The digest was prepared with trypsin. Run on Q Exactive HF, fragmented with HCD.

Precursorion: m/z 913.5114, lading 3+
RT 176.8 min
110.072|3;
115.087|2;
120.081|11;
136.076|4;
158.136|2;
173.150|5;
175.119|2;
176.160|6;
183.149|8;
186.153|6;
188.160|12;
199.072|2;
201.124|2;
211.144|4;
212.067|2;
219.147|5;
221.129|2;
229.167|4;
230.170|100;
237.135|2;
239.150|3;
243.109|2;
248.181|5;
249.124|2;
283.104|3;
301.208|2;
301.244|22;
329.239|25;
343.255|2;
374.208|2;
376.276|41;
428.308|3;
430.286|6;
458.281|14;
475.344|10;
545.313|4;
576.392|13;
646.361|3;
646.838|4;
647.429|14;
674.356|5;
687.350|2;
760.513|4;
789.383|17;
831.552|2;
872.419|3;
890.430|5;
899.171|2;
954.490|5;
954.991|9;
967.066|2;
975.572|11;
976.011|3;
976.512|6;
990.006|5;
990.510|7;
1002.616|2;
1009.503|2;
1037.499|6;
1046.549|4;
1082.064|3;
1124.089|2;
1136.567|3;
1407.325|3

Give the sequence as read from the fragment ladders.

The precursor appears at m/z 913.5114 with charge 3+; its neutral mass is 2737.512 Da.

y ladder, read from the C-terminal end, beginning with water plus a proton (19.018):
y1 376.276: +357.258 = K(+229.16)
y2 475.344: +99.068 = V
y3 576.392: +101.048 = T
y4 647.429: +71.037 = A
y5 760.513: +113.084 = L/I
y6 831.552: +71.039 = A
y8 1002.616: +171.064 = a gap consistent with G + N
Taking the last y ion from MH+ leaves 1735.90 = a gap of unknown composition

b series | from N-terminus | start H+ (1.007):
b1 329.239: +328.232 = V with the terminal +229.16
b2 458.281: +129.042 = E
b3 545.313: +87.032 = S
b4 674.356: +129.043 = E
b5 789.383: +115.027 = D
b6 890.430: +101.047 = T
b7 1037.499: +147.069 = F
b8 1136.567: +99.068 = V

From b 1136.567, y 1002.616 and the neutral mass: 600.34 = a gap of unknown composition

Partial sequence: [+229.1629]-VESEDTFV[gap 600.34][gap 171.064]ALATVK[+229.1629]. Leu and Ile weigh the same, so both are written L.

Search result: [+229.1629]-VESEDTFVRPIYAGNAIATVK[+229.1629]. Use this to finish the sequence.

Gap 600.34 -> RPIYA (600.338)
Gap 171.064 -> GN (171.064)
Whole peptide: calculated 2737.506 Da, measured 2737.512.

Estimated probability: 0.99
Fragment matches: {"230.170": "cleaved tag", "376.276": "y1", "329.239": "b1", "301.244": "a1", "789.383": "b5", "647.429": "y4", "458.281": "b2", "576.392": "y3", "975.572": "y16²⁺", "120.081": "Imm-F", "475.344": "y2", "954.991": "b15²⁺ iso1", "183.149": "internal PI-CO", "990.510": "b16²⁺ iso1", "430.286": "a2", "1037.499": "b7", "954.490": "b15²⁺", "674.356": "b4", "890.430": "b6", "990.006": "b16²⁺", "646.838": "b9²⁺", "136.076": "Imm-Y", "211.144": "internal PI", "760.513": "y5", "1046.549": "b17²⁺", "545.313": "b3", "872.419": "b6-H2O", "1082.064": "b18²⁺", "646.361": "a4", "1136.567": "b8", "221.129": "internal TF-CO", "967.066": "y16-NH3²⁺", "1002.616": "y8", "1009.503": "a7", "243.109": "internal AGN", "249.124": "internal TF", "374.208": "internal PIY", "831.552": "y6", "201.124": "internal TV"}